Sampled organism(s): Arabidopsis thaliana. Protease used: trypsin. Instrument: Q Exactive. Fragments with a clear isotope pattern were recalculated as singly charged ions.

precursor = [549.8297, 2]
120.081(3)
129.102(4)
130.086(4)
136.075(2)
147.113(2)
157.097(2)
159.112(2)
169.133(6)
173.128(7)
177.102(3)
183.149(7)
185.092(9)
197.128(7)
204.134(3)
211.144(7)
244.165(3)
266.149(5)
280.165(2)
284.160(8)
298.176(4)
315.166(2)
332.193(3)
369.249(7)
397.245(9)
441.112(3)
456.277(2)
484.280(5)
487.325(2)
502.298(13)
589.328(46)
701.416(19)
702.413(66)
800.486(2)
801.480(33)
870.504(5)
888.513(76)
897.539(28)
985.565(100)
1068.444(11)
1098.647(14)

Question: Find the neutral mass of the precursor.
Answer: Neutral mass = 2 × (m/z − 1.00728) = 1097.645 Da.

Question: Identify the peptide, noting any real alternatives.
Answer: LPSVLSGLQGK 99%

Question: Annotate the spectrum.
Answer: 147.113 [y1]; 204.134 [y2]; 332.193 [y3]; 502.298 [y5]; 589.328 [y6]; 702.413 [y7]; 801.480 [y8]; 888.513 [y9]; 985.565 [y10]; 211.144 [b2]; 298.176 [b3]; 397.245 [b4]; 129.102 [y1-H2O]; 130.086 [y1-NH3]; 315.166 [y3-NH3]; 870.504 [y9-H2O]; 484.280 [y10-H2O++]; 280.165 [b3-H2O]; 183.149 [a2]; 369.249 [a4]; 1098.647 [precursor]; 157.097 [internal PS-CO]; 185.092 [internal PS]; 266.149 [internal PSV-H2O]; 284.160 [internal PSV]